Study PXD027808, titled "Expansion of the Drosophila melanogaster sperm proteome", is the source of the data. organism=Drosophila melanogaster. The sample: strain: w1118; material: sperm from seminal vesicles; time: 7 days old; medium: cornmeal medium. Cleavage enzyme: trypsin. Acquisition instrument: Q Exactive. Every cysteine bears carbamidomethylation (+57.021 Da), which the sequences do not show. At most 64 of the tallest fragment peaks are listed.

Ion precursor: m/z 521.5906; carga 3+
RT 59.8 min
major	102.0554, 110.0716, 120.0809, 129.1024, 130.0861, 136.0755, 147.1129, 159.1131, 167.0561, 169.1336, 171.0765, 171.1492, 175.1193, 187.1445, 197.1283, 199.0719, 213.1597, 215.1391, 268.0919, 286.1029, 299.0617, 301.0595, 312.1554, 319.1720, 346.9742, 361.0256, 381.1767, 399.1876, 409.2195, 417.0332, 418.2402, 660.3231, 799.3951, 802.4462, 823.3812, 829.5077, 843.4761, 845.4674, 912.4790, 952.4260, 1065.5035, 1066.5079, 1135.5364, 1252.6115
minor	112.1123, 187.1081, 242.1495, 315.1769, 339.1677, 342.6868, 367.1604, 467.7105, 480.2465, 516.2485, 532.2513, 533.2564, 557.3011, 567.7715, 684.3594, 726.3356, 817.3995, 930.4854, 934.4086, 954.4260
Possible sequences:
- [+26.0157]-LGDSVIEYNHSFR [0.85]
Modifications: an acetaldehyde adduct on the N-terminus
Error: -1.6 ppm
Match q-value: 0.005
Protein: Dynein axonemal heavy chain 7 (Dhc36C, A0A6H2EJG3)
Position in protein: 3053-3065
Species: Drosophila melanogaster
Ion assignments:
* 175.1193 = y1
* 409.2195 = y3
* 660.3231 = y5
* 823.3812 = y6
* 952.4260 = y7
* 1065.5035 = y8
* 533.2564 = y8++
* 197.1283 = b2
* 312.1554 = b3
* 399.1876 = b4
* 934.4086 = y7-H2O
* 467.7105 = y7-H2O++
* 381.1767 = b4-H2O
* 480.2465 = b5-H2O
* 112.1123 = a1
* 169.1336 = a2
* 102.0554 = immonium E
* 110.0716 = immonium H
* 120.0809 = immonium F
* 136.0755 = immonium Y
* 1066.5079 = y8 isotope